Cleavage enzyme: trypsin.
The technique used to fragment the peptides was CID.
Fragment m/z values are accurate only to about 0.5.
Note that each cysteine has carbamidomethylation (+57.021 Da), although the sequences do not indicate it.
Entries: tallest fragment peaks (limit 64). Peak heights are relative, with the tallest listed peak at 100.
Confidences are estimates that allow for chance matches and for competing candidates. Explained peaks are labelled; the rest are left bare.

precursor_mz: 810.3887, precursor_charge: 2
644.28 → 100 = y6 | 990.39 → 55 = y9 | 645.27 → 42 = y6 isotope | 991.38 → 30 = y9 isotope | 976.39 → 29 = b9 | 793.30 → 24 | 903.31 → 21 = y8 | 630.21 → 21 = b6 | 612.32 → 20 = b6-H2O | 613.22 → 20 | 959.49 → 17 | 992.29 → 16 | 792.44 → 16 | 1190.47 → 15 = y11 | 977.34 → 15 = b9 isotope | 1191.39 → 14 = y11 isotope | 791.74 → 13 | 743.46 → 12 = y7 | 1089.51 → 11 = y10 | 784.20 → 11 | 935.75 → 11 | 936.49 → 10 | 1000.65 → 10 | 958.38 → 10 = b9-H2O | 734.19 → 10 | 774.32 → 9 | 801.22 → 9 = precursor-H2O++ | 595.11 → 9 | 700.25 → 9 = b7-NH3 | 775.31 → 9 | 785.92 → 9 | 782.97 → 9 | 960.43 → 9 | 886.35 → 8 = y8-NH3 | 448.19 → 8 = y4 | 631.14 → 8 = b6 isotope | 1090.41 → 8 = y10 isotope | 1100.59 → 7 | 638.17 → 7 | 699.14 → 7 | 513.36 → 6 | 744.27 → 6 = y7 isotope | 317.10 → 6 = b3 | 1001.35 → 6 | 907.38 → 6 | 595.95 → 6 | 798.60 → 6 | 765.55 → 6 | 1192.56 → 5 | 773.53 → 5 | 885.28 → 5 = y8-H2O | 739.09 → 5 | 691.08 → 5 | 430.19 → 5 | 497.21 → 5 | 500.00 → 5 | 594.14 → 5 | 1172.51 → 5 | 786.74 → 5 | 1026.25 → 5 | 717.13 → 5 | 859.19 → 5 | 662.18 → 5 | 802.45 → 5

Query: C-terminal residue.
Arginine (R)

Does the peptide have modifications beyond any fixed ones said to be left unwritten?
No, none to report.

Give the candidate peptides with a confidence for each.
NSDITVSCVPVGESR
ID confidence: near certain, 99%
Alternatives: n/a